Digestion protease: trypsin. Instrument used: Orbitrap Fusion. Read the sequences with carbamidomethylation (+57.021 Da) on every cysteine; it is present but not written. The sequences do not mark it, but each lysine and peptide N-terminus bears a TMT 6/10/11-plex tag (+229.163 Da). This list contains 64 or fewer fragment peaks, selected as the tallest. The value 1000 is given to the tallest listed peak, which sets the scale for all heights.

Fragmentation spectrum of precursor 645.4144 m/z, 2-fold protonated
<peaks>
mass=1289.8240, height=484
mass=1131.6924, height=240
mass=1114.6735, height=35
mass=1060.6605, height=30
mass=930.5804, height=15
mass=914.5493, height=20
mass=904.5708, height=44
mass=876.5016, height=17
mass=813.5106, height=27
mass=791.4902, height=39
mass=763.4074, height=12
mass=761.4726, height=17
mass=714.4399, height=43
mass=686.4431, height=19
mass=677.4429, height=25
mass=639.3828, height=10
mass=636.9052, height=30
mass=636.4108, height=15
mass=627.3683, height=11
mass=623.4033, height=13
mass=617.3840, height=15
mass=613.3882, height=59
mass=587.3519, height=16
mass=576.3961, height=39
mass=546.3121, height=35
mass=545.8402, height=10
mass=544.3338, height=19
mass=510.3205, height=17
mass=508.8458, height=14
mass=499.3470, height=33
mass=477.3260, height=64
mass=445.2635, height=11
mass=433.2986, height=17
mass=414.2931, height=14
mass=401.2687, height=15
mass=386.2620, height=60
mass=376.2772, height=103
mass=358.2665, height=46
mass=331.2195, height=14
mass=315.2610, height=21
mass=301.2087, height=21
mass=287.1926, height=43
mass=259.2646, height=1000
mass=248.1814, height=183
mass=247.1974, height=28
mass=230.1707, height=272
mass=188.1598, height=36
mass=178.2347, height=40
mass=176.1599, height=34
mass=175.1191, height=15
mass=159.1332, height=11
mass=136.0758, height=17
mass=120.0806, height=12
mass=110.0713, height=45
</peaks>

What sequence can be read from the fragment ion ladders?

The neutral mass calculated from the precursor m/z 645.4144 and charge 2+ is 1288.814 Da.

Here is the y series, read from the C-terminus and starting from water plus a proton (19.018):
y1 376.2772: +357.2594 = K(+229.16)
y2 477.3260: +101.0488 = T
y3 576.3961: +99.0701 = V
y4 677.4429: +101.0468 = T
y5 791.4902: +114.0473 = N
y6 904.5708: +113.0806 = L/I
Subtracting the last y ion from MH+: 385.25 = a gap that fits R, or G + V, after taking off the terminal +229.16 (order open)

The b-ion series, read from the N-terminus, with a start of 1.007 (one proton):
b1 287.1926: +286.1853 = G with the terminal +229.16
b2 386.2620: +99.0694 = V
b3 499.3470: +113.0850 = L/I
b4 613.3882: +114.0412 = N
b5 714.4399: +101.0517 = T
b6 813.5106: +99.0707 = V
b7 914.5493: +101.0387 = T
What is left from the last b ion to MH+ less water: 357.26 = K(+229.16)

The peptide that matches is GVLNTVTK, with a calculated mass of 1288.812 Da. The steps do not tell L from I, so the letters chosen there are not shown by the ladders.

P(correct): 99%
Ions assigned: 230.1707: intact tag, 287.1926: b1, 358.2665: a2, 376.2772: y1, 386.2620: b2, 477.3260: y2, 499.3470: b3, 576.3961: y3, 613.3882: b4, 636.4108: prec-H2O(2+), 636.9052: prec-NH3(2+), 677.4429: y4, 686.4431: a5, 714.4399: b5, 791.4902: y5, 813.5106: b6, 904.5708: y6, 914.5493: b7, 1289.8240: prec